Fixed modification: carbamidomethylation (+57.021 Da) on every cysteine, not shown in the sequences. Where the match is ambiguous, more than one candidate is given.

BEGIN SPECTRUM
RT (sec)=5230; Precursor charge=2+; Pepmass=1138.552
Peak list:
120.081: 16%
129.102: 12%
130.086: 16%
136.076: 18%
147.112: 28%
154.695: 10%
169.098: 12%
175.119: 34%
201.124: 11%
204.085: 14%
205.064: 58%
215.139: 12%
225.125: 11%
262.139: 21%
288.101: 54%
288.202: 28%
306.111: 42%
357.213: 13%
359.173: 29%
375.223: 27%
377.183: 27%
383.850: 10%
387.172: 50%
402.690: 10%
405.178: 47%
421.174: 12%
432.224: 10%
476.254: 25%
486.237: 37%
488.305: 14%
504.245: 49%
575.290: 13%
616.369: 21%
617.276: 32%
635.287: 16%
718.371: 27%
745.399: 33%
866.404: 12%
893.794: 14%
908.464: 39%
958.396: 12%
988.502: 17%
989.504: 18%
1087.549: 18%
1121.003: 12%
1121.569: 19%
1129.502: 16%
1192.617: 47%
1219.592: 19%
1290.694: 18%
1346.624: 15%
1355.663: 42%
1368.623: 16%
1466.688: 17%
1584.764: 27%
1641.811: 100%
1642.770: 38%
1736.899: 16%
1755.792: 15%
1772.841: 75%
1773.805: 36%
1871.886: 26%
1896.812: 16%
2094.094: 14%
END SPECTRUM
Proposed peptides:
  M[Oxidation]GTVVMGTQYANVYEQIIDK, 99%
Modifications: oxidation on M1; Calculated mass: 2275.0865 Da; Explained intensity: 66%; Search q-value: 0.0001; Source protein: Eukaryotic translation initiation factor 3 subunit E (AXG93_3960s1480, A0A176VI58); Residues: 393-412
Peak identities:
mz,ion
129.102,y1-H2O
130.086,y1-NH3
136.076,immonium Y
147.112,y1
201.124,TV internal
205.064,b2
262.139,y2
288.101,b3-H2O
306.111,b3
357.213,y3-H2O
375.223,y3
377.183,a4
387.172,b4-H2O
405.178,b4
476.254,a5
486.237,b5-H2O
488.305,y4
504.245,b5
616.369,y5
617.276,b6-H2O
635.287,b6
745.399,y6
908.464,y7
1121.569,y9
1192.617,y10
1355.663,y11
1368.623,b13
1466.688,y12-NH3
1584.764,y13
1641.811,y14
1772.841,y15
1871.886,y16

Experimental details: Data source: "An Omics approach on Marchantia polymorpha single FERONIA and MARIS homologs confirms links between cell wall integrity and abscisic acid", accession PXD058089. Species: Marchantia polymorpha. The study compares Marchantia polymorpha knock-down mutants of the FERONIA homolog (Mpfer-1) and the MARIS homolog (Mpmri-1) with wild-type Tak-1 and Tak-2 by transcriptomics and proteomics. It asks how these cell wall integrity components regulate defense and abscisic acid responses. Conditions of this sample: run type: fraction series; material: thallus with rhizoids; pooled conditions: Tak-1, Tak-2, Mpfer-1, Mpmri-1; extract: strong cation exchange fractionation; fraction: SCX fraction 6. The sample was digested using trypsin. MS2 spectra: HCD, acquired on Q Exactive Plus.